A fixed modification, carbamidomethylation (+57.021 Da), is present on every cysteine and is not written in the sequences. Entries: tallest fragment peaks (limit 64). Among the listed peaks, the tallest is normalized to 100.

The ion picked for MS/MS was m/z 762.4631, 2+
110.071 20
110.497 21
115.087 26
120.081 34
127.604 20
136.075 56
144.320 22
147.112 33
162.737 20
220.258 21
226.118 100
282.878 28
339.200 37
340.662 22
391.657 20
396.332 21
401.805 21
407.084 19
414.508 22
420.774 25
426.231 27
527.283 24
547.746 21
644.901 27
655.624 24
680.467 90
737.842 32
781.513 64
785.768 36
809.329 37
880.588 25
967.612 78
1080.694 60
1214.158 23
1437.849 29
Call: AFPQLSVTPPLLLK
Probability: 0.90
Other candidates: nothing close
Chemical formula: C74H122N16O18 | Mass error: -0.4 ppm | Matched intensity: 38% | Cleavages seen: 6 of 13 | Protein: UBC core domain-containing protein (LOC115589783, A0A671TNC2) | Protein positions: 154-167 | Organism: Sparus aurata | Precursor neutral mass: 1522.912 Da
Annotation:
680.467,y6
967.612,y9
781.513,y7
1080.694,y10
339.200,internal PQL
120.081,F immonium
147.112,y1
426.231,internal PQLS
880.588,y8

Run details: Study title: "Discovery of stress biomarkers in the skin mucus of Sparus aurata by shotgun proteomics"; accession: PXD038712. The specimen is from Sparus aurata. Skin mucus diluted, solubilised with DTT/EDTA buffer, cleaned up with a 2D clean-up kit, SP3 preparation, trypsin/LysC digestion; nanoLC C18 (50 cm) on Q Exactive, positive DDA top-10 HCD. Sample details: material: skin mucus; treatment: hypoxia. The digesting enzyme was trypsin. Note that the instrument was Q Exactive.